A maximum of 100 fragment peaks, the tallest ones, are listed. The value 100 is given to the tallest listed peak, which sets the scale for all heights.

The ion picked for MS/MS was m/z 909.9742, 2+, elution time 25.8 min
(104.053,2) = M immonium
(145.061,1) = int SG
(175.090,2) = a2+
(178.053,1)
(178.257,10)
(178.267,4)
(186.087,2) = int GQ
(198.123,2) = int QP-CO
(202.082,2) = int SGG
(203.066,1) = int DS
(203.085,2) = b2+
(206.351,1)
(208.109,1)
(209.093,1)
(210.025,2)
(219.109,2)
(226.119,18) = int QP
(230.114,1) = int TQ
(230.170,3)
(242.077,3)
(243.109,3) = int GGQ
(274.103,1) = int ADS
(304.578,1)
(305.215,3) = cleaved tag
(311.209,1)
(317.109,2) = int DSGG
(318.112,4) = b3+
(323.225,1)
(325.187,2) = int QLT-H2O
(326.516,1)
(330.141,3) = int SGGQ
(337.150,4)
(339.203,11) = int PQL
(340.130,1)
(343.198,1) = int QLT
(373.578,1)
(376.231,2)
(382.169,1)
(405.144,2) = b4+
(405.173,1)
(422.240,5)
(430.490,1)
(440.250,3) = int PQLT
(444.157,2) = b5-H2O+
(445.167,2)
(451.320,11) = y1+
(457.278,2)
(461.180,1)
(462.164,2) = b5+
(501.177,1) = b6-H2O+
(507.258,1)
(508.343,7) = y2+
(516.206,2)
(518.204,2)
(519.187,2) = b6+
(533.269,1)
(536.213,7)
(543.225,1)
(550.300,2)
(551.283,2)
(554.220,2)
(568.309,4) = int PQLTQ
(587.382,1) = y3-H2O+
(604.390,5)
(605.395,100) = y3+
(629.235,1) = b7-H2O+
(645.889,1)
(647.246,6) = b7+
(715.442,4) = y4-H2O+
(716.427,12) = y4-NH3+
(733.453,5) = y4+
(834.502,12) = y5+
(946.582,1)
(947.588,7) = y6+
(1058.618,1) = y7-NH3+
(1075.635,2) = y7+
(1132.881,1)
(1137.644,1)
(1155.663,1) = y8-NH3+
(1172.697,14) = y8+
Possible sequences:
  MADSGGQPQLTQPGK(tmtpro) | 0.99
Modified residues: a TMTpro tag on K15
Theoretical neutral mass: 1817.9266 Da
Error: +4.0 ppm
Matched intensity: 76%
Backbone bonds with an ion: 13 of 14
From protein: Protein NDRG2 (Ndrg2, Q9QYG0)
Organism: Mus musculus
Observed mass: 1817.934 Da

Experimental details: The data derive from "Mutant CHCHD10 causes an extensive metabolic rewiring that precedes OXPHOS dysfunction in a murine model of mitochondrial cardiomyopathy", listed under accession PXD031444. Origin (species): Mus musculus. Sample conditions: material: heart. Enzymatic digestion was performed using trypsin. How were the spectra acquired? On Orbitrap Fusion Lumos, using HCD.